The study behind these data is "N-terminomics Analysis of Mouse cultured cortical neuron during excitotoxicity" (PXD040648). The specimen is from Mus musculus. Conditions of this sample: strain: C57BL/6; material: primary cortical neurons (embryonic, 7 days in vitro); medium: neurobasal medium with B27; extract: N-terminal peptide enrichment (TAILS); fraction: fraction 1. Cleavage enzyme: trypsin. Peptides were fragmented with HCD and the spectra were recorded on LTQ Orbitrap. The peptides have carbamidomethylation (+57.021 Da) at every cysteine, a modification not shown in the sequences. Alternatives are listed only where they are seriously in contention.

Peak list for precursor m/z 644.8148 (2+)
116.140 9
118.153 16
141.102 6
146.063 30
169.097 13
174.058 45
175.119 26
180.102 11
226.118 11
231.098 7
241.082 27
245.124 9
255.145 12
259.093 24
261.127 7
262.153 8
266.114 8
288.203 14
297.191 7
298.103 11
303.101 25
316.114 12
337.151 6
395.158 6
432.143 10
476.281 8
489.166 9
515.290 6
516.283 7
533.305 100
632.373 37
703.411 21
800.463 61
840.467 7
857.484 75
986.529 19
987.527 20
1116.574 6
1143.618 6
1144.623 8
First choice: (+42.01)-MEEGPAVGTLSR (confidence 99%)
Explained intensity: 84%; Bond coverage: 10 of 11; Organism: Mus musculus
Annotation: 533.305 = y5, 857.484 = y9, 800.463 = y8, 174.058 = b1, 632.373 = y6, 146.063 = a1, 241.082 = EE-H2O internal, 175.119 = y1, 303.101 = b2, 259.093 = EE internal, 703.411 = y7, 987.527 = y10 13C, 986.529 = y10, 169.097 = PA internal, 316.114 = EEG internal, 226.118 = GPA internal, 298.103 = EEG-H2O internal, 432.143 = b3, 245.124 = y2-NH3, 489.166 = b4, 476.281 = y4, 262.153 = y2, 516.283 = y5-NH3, 231.098 = EE-CO internal, 141.102 = PA-CO internal, 515.290 = y5-H2O